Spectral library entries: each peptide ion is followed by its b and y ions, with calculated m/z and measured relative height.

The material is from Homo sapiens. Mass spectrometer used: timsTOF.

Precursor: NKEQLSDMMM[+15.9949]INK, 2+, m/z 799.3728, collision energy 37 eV
243.145 100 b2
261.156 76 y2
500.246 55 b4
700.362 95 b6
783.356 84 y6
815.389 42 b7
898.383 90 y7
985.415 97 y8
1098.499 28 y9
1226.558 72 y10
1355.600 70 y11

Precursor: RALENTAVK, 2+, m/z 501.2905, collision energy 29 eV
246.181 25 y2
317.218 22 y3
341.230 20 b3
470.272 45 b4
584.315 46 b5
661.352 30 y6
685.363 34 b6
756.400 100 b7
845.473 31 y8
855.468 17 b8

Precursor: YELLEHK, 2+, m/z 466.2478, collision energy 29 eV
284.172 88 y2
293.113 32 b2
406.197 40 b3
413.214 20 y3
519.281 17 b4
526.298 45 y4
639.382 100 y5
648.324 51 b5
768.425 37 y6
785.383 12 b6

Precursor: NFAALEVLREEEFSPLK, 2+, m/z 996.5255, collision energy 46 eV
357.250 67 y3
444.282 67 y4
591.350 50 y5
720.393 45 y6
745.388 50 b7
849.435 100 y7
1401.701 62 b12
1475.774 32 y12
1588.858 36 y13